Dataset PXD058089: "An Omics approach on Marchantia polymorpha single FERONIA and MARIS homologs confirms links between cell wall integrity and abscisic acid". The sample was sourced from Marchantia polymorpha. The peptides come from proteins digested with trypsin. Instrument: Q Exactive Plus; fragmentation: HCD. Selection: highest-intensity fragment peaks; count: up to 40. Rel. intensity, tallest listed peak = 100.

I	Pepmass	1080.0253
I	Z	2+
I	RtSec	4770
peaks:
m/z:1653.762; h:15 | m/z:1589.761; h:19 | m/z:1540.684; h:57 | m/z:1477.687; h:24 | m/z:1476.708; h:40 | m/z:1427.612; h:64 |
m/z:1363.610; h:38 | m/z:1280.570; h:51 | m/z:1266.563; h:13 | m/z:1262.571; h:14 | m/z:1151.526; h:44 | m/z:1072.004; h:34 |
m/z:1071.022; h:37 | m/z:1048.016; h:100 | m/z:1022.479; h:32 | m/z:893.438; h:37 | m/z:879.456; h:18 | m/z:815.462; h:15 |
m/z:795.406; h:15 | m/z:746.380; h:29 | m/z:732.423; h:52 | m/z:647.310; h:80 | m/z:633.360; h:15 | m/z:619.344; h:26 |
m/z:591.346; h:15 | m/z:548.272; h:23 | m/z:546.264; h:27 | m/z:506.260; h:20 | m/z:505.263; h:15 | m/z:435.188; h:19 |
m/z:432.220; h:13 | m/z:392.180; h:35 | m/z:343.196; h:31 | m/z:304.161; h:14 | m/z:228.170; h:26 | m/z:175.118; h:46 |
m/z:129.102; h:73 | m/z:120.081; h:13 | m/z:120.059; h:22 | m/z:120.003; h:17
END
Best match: VKDYLLM[Oxidation]EEEFVTNQER
Confidence: 98%
Monoisotopic mass: 2158.0252 Da; Share of listed intensity explained: 75%; Backbone bonds with an ion: 15 of 16; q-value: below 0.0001; Protein match: AAA+ ATPase domain-containing protein (AXG93_1952s1040, A0A176WL91); Protein's organism: Marchantia polymorpha; Precursor neutral mass: 2158.036 Da
Assigned peaks:
* 120.081 = immonium F
* 175.118 = y1
* 228.170 = b2
* 304.161 = y2
* 343.196 = b3
* 392.180 = internal DYL
* 432.220 = y3
* 505.263 = internal DYLL
* 506.260 = b4
* 546.264 = y4
* 591.346 = a5
* 619.344 = b5
* 647.310 = y5
* 732.423 = b6
* 746.380 = y6
* 815.462 = b7-CH4SO
* 879.456 = b7
* 893.438 = y7
* 1022.479 = y8
* 1048.016 = precursor-CH4SO^2
* 1071.022 = precursor-H2O^2
* 1151.526 = y9
* 1262.571 = y10-H2O
* 1280.570 = y10
* 1363.610 = y11-CH4SO
* 1427.612 = y11
* 1540.684 = y12
* 1653.762 = y13